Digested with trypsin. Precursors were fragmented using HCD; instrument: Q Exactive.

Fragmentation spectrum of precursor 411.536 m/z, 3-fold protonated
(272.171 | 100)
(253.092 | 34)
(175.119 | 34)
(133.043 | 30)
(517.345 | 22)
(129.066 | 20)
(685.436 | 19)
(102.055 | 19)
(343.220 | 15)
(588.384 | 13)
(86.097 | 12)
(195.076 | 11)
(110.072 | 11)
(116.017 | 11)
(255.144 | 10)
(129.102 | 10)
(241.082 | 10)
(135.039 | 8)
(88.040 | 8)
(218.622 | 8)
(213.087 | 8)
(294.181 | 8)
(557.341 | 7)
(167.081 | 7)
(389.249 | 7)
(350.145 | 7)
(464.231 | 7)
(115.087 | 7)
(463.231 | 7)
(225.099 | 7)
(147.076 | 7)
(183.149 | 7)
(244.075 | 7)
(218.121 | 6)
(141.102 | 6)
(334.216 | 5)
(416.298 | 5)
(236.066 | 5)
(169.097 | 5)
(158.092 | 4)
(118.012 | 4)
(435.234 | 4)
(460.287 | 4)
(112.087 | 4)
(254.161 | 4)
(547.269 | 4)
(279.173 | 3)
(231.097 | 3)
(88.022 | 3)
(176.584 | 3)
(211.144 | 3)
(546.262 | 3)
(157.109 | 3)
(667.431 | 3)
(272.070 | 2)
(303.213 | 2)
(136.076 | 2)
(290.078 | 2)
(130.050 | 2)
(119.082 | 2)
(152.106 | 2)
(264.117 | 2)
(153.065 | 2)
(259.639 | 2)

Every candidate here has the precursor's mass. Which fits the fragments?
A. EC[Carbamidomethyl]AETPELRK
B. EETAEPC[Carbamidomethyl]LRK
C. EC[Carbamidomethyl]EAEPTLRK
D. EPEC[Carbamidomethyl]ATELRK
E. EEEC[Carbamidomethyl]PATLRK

The answer is E, EEEC[Carbamidomethyl]PATLRK. Ion matches (b and y): 3 for A, 2 for B, 4 for C, 2 for D and 6 for E.

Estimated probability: 99%
Fragment assignments: 133.043 (immonium C(cam)), 517.345 (y4), 685.436 (y6), 102.055 (a1), 343.220 (y6++), 588.384 (y5), 86.097 (immonium L/I), 129.102 (y1-H2O), 241.082 (b2-H2O), 334.216 (y6-H2O++), 416.298 (y3), 112.087 (immonium R-NH3), 231.097 (a2), 667.431 (y6-H2O), 303.213 (y2)